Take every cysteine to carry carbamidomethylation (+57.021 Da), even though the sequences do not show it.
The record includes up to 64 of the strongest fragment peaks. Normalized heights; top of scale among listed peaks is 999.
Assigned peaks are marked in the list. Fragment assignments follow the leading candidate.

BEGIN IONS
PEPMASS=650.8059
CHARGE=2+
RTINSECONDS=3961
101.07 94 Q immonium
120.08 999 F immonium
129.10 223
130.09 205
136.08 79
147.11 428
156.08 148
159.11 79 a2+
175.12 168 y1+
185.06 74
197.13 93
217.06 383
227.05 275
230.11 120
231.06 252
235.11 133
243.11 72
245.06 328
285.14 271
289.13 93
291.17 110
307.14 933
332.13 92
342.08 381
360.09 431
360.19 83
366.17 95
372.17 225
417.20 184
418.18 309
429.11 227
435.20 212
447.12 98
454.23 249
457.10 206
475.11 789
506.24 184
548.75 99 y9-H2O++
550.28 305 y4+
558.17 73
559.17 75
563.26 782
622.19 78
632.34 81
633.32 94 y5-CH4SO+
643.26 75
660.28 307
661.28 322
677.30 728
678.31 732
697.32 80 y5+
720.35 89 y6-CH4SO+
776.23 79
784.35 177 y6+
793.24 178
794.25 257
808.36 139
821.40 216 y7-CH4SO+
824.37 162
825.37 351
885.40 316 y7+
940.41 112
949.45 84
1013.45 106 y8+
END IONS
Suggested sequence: VSTQTSM[Oxidation]PMFR 98%
Modifications: oxidation on M7 | Protein's organism: Gallus gallus | Neutral mass: 1299.597 Da | Residues whose order the peaks leave open: V1-T3, P8-F10

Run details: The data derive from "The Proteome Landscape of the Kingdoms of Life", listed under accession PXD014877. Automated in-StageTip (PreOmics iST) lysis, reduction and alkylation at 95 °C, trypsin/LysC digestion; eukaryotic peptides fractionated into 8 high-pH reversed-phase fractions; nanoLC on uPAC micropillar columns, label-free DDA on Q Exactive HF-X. The sample: organism: Gallus gallus; fraction: high-pH fraction 7. Digestion of the proteins employed trypsin. Peptide fragmentation: HCD.